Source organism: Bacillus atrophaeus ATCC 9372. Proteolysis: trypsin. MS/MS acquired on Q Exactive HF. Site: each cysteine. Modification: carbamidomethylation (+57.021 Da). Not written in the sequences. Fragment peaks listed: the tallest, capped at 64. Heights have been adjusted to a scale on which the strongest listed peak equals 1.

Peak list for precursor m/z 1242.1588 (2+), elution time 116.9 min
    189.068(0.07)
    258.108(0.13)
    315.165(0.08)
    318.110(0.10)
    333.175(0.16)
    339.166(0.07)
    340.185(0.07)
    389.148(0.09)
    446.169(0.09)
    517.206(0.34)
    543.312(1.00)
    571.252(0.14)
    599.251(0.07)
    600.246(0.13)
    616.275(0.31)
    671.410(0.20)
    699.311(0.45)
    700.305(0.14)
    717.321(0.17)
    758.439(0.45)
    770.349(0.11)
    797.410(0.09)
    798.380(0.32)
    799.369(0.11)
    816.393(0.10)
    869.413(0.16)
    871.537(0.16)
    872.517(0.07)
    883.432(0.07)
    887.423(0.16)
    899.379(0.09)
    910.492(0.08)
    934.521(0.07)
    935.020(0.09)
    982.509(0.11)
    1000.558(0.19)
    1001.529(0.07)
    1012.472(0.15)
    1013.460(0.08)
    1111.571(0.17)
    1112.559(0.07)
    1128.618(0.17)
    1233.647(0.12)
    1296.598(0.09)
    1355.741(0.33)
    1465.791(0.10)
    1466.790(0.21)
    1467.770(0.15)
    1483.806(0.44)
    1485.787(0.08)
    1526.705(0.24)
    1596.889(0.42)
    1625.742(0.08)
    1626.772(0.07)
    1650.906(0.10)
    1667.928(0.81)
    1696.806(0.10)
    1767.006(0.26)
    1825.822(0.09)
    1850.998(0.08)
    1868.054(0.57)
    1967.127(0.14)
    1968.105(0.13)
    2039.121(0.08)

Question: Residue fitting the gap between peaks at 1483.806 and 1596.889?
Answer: Gap: 113.083 | Match: leucine or isoleucine (L/I) | Residue mass: 113.084

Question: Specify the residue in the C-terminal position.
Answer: Lysine, i.e. K.

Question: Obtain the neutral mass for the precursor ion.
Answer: Take the m/z, subtract 1.00728, multiply what remains by 2, and you get 2482.303 Da.

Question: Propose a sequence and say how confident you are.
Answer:
#1 GMEQAVTVAIQNLQEISKPIEGK - 99%

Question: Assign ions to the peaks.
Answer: b2+ (189.068), int. EQ (258.108), y3-H2O+ (315.165), b3+ (318.110), y3+ (333.175), int. PIE (340.185), int. MEQ (389.148), b4+ (446.169), b5+ (517.206), y5+ (543.312), b6-NH3+ (599.251), b6+ (616.275), y6+ (671.410), b7-H2O+ (699.311), b7-NH3+ (700.305), b7+ (717.321), y7+ (758.439), b8-H2O+ (798.380), b8-NH3+ (799.369), b8+ (816.393), b9-H2O+ (869.413), y8+ (871.537), b9+ (887.423), y17++ (934.521), y17++ M+1 (935.020), b10-H2O+ (982.509), y9+ (1000.558), y10+ (1128.618), prec-NH3++ (1233.647), y12+ (1355.741), y13-H2O+ (1465.791), y13-NH3+ (1466.790), y13+ (1483.806), y14+ (1596.889), y15-NH3+ (1650.906), y15+ (1667.928), y16+ (1767.006), y17-NH3+ (1850.998), y17+ (1868.054), y18+ (1967.127)

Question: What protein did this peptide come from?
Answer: Chaperonin GroEL (groEL, A0ABM5LTA9), residues 118 to 140.

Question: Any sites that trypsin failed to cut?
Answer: There are none.